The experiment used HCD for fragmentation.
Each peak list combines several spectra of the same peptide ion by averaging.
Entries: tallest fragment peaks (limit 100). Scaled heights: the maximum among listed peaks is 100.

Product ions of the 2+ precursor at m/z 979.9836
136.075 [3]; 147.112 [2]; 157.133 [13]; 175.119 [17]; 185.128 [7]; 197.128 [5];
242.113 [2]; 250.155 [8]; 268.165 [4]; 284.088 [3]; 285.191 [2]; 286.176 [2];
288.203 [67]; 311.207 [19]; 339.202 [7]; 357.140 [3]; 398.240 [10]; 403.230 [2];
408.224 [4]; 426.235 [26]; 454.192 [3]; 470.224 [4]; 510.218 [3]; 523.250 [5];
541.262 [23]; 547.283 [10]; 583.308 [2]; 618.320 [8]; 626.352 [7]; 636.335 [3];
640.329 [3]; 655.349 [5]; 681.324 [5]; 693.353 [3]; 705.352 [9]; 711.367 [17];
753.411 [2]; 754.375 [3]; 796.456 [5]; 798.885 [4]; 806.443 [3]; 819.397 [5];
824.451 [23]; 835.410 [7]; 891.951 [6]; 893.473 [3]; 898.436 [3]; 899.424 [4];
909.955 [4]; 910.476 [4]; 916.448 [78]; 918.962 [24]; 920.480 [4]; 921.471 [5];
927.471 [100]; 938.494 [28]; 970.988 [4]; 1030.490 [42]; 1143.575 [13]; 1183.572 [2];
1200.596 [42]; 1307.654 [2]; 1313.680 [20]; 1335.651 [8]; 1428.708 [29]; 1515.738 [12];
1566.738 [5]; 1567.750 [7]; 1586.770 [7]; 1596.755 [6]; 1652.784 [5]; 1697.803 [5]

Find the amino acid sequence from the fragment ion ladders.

With m/z 979.9836 and charge 2+, the precursor has a neutral mass of 1957.953 Da.

y-ion ladder, read starting at the C-terminus, from H2O plus a proton (19.018):
y1 175.119: +156.101 = R
y2 288.203: +113.084 = L/I
y3 403.230: +115.027 = D
y5 547.283: +144.053 = a mass that would fit G + S
y6 618.320: +71.037 = A
y7 705.352: +87.032 = S
y8 819.397: +114.045 = N
y9 916.448: +97.051 = P
y10 1030.490: +114.042 = N
y11 1143.575: +113.085 = L/I
y12 1200.596: +57.021 = G
y13 1313.680: +113.084 = L/I
y14 1428.708: +115.028 = D
y15 1515.738: +87.030 = S
y16 1586.770: +71.032 = A
Going from the last y ion to the whole peptide (MH+): 372.19 = a stretch of undetermined residues

Putting the steps together: (372.19 Da)ASDLGLNPNSA(144.053 Da)DLR. This is not a full sequence. I and L are not distinguished.

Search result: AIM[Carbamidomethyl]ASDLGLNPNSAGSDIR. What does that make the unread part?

The gap of 372.19 is AIM[Carbamidomethyl], calculated 372.183.
The gap of 144.053 is GS, calculated 144.053.
Total: 1957.953 Da calculated, 1957.953 Da from the precursor.

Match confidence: highly likely, 95%
Annotated peaks:
* 157.133 = a(2)
* 175.119 = y(1)
* 185.128 = b(2)
* 288.203 = y(2)
* 398.240 = LGLN internal
* 403.230 = y(3)
* 547.283 = y(5)
* 618.320 = y(6)
* 705.352 = y(7)
* 819.397 = y(8)
* 898.436 = y(9)-H2O
* 899.424 = y(9)-NH3
* 916.448 = y(9)
* 1030.490 = y(10)
* 1143.575 = y(11)
* 1183.572 = y(12)-NH3
* 1200.596 = y(12)
* 1313.680 = y(13)
* 1428.708 = y(14)
* 1515.738 = y(15)
* 1586.770 = y(16)